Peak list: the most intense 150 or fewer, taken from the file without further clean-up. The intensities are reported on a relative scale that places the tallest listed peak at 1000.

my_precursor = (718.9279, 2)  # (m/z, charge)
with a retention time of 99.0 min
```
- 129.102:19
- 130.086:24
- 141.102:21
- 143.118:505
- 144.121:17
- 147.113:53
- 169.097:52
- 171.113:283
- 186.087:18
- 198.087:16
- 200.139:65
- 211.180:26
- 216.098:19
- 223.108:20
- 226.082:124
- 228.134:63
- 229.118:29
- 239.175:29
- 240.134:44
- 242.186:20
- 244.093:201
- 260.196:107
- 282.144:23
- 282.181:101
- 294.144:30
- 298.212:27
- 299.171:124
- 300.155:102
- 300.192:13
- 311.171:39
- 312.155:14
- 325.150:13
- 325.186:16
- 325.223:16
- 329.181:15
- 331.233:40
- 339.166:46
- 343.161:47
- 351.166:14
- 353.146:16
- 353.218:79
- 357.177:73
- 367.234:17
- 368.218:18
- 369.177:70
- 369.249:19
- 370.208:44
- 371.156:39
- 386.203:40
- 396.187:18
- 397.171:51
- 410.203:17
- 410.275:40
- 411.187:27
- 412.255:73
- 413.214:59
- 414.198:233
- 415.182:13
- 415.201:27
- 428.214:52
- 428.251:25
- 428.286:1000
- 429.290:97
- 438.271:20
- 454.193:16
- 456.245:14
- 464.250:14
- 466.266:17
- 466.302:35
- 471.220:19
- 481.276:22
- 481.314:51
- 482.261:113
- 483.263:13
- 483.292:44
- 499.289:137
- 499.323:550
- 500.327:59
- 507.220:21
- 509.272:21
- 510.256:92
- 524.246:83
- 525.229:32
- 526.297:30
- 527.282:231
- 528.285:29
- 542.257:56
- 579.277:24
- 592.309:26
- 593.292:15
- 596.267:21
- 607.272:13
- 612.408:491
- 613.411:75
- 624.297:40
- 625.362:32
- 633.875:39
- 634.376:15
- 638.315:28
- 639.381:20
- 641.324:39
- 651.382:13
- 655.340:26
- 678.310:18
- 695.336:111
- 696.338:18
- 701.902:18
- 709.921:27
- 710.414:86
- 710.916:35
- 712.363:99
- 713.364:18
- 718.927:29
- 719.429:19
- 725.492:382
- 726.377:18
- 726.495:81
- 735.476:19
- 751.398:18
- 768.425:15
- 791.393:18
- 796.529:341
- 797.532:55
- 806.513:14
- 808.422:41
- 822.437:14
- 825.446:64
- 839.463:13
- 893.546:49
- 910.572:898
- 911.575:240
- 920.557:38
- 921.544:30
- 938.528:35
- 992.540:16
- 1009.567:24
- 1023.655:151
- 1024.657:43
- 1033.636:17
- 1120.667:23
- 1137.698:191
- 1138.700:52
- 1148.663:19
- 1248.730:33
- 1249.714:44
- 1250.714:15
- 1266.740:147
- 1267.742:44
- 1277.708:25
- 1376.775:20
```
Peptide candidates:
1) AVENINAIIAPALK | 0.99
Mods: none; Calculated monoisotopic mass: 1435.8399 Da; Precursor mass error: +1.0 ppm; Cleavages seen: 12 of 13; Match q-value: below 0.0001
Peak assignments: 129.102 is y1-18, 130.086 is y1-17, 141.102 is int AP-28, 143.118 is a2, 144.121 is a2 M+1, 147.113 is y1, 169.097 is int AP, 171.113 is b2, 186.087 is int NA, 200.139 is int NI-28, 216.098 is int EN-28, 226.082 is int EN-18, 228.134 is int NI, 229.118 is int VE, 240.134 is int APA, 242.186 is y2-18, 244.093 is int EN, 260.196 is y2, 282.144 is b3-18, 282.181 is int IAP, 298.212 is int AII, 299.171 is int INA, 300.155 is b3, 325.150 is int VEN-18, 331.233 is y3, 339.166 is int ENI-18, 343.161 is int VEN, 353.218 is int IAPA, 357.177 is int ENI, 369.249 is int AIIA, 386.203 is a4, 396.187 is b4-18, 397.171 is b4-17, 410.275 is y4-18, 412.255 is int INAI, 413.214 is int NINA, 414.198 is b4, 415.201 is b4 M+1, 428.286 is y4, 429.290 is y4 M+1, 456.245 is int VENI, 471.220 is int ENIN, 499.289 is a5, 499.323 is y5, 500.327 is y5 M+1, 509.272 is b5-18, 510.256 is b5-17, 527.282 is b5, 528.285 is b5 M+1, 612.408 is y6, 613.411 is y6 M+1, 624.297 is b6-17, 625.362 is y12-17^2, 633.875 is y12^2, 634.376 is y12^2 M+1, 641.324 is b6, 695.336 is b7-17, 696.338 is b7-17 M+1, 709.921 is parent-18^2, 710.414 is parent-17^2, 710.916 is parent-17^2 M+1, 712.363 is b7, 713.364 is b7 M+1, 718.927 is parent^2, 719.429 is parent^2 M+1, 725.492 is y7, 726.495 is y7 M+1, 796.529 is y8, 797.532 is y8 M+1, 808.422 is b8-17, 825.446 is b8, 893.546 is y9-17, 910.572 is y9, 911.575 is y9 M+1, 938.528 is b9, 992.540 is b10-17, 1009.567 is b10, 1023.655 is y10, 1024.657 is y10 M+1, 1120.667 is y11-17, 1137.698 is y11, 1138.700 is y11 M+1, 1248.730 is y12-18, 1249.714 is y12-17, 1250.714 is y12-17 M+1, 1266.740 is y12, 1267.742 is y12 M+1

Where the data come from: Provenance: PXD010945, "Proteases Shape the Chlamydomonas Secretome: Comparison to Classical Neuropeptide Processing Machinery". Sampled organism(s): Chlamydomonas reinhardtii. Proteins were proteolysed with trypsin. Data were collected on Orbitrap Fusion.